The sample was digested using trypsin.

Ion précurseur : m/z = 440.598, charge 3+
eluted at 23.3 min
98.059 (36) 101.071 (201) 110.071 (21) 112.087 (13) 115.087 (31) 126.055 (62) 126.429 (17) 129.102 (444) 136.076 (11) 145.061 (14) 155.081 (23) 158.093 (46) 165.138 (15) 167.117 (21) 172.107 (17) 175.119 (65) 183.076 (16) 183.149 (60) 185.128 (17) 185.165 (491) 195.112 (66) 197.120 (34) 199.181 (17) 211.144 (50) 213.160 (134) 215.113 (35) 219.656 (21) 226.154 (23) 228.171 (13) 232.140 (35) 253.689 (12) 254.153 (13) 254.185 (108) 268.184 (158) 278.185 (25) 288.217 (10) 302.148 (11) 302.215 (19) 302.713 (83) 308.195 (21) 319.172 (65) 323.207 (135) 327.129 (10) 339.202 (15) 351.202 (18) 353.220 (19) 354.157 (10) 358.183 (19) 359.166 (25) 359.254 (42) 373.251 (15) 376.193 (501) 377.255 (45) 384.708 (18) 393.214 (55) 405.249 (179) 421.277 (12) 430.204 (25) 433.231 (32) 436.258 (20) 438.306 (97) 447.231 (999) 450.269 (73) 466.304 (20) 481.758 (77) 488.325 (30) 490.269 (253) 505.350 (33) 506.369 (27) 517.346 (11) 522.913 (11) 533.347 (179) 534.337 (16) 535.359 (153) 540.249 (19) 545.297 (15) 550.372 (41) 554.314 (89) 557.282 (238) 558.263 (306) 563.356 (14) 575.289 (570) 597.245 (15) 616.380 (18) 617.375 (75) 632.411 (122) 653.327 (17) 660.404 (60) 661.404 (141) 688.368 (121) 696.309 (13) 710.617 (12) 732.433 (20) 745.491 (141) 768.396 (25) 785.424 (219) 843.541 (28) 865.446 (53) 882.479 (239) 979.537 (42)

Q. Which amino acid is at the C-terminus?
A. R = arginine.

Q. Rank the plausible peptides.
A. LVKPPPLQAGSGR
Probability correct: 99%

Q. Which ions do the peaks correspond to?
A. 101.071 = imm. Q, 112.087 = imm. R-NH3, 145.061 = internal GS, 158.093 = y1-NH3, 167.117 = internal PP-CO, 175.119 = y1, 185.165 = a2, 195.112 = internal PP, 211.144 = b4-NH3++, 213.160 = b2, 215.113 = y2-NH3, 219.656 = b4++, 226.154 = internal KP, 228.171 = internal VK, 232.140 = y2, 268.184 = b5++, 302.148 = y3-NH3, 308.195 = b6-NH3++, 319.172 = y3, 323.207 = internal KPP, 339.202 = internal PLQ, 358.183 = y4-H2O, 359.166 = y4-NH3, 373.251 = b7++, 376.193 = y4, 393.214 = y8++, 405.249 = internal PPPL, 421.277 = b4-NH3, 430.204 = y5-NH3, 433.231 = y9-NH3++, 436.258 = internal PPLQ, 438.306 = b4, 447.231 = y5, 481.758 = y10-NH3++, 490.269 = y10++, 517.346 = b5-H2O, 535.359 = b5, 554.314 = y11++, 557.282 = y6-H2O, 558.263 = y6-NH3, 575.289 = y6, 632.411 = b6, 688.368 = y7, 745.491 = b7, 768.396 = y8-NH3, 785.424 = y8, 865.446 = y9-NH3, 882.479 = y9, 979.537 = y10

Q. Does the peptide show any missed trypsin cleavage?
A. Count: 0.

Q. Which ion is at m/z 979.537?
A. For m/z 979.537, the assignment is y10: the last 10 residues (PPPLQAGSGR), charge 1+.

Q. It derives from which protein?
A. SEC7 domain-containing protein (SMACR_03809, A0A8S9A345), residues 539 to 551.